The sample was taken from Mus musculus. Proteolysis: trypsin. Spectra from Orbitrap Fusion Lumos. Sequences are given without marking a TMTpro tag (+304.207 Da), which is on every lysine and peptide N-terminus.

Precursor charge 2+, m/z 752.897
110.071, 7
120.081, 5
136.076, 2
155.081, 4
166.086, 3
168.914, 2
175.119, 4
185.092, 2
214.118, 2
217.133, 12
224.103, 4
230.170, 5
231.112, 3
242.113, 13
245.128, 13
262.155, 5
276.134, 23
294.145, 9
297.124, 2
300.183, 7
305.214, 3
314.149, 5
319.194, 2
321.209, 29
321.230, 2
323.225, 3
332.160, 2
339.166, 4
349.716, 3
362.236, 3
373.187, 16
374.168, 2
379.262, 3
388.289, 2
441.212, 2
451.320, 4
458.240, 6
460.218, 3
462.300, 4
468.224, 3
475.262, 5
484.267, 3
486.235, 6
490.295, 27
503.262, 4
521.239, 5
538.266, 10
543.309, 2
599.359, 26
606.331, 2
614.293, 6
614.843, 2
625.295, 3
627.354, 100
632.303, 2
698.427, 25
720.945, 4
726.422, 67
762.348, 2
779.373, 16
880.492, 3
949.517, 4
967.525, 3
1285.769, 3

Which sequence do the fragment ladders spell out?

With a charge of 2+, the precursor at m/z 752.897 amounts to 1503.779 Da as a neutral molecule.

y series from the C-terminal end, starting value H2O + H+ (19.018):
y1 166.086: +147.068 = F
y2 294.145: +128.059 = Q
y3 441.212: +147.067 = F
y4 538.266: +97.054 = P
y5 625.295: +87.029 = S
y7 779.373: +154.078 = a gap that fits G + P (order open)
Interval from the last y ion to the full peptide (MH+): 725.41 = an open gap

b ladder (N-terminus first), start = proton (1.007):
b1 362.236: +361.229 = G with the terminal +304.21
b2 490.295: +128.059 = Q
b3 627.354: +137.059 = H
b4 726.422: +99.068 = V
b6 880.492: +154.070 = a gap that fits G + P (order open)
b7 967.525: +87.033 = S

What the steps support is GQHV<154.070>SPFQF; they leave the rest open.

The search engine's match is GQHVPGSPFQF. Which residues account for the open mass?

Gap 154.070 -> PG (154.074)
The whole peptide comes to 1503.780 Da, against 1503.779 measured.

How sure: 99%
Assignments: 627.354 b3, 726.422 b4, 490.295 b2, 599.359 a3, 698.427 a4, 276.134 y2-H2O, 373.187 internal PFQ, 779.373 y7, 245.128 internal PF, 242.113 internal PGS, 217.133 internal PF-CO, 538.266 y4, 294.145 y2, 110.071 imm(H), 614.293 internal PGSPFQ, 486.235 internal PGSPF, 475.262 b7-H2O^2+, 521.239 y4-NH3, 120.081 imm(F), 314.149 internal SPF-H2O, 155.081 internal PG, 949.517 b7-H2O, 224.103 internal PGS-H2O, 462.300 a2, 339.166 internal PGSP, 305.214 whole tag, 484.267 b7^2+, 625.295 y5, 166.086 y1, 880.492 b6, 362.236 b1, 460.218 internal SPFQ, 967.525 b7, 185.092 internal SP, 762.348 y7-NH3, 441.212 y3, 606.331 b9^2+, 332.160 internal SPF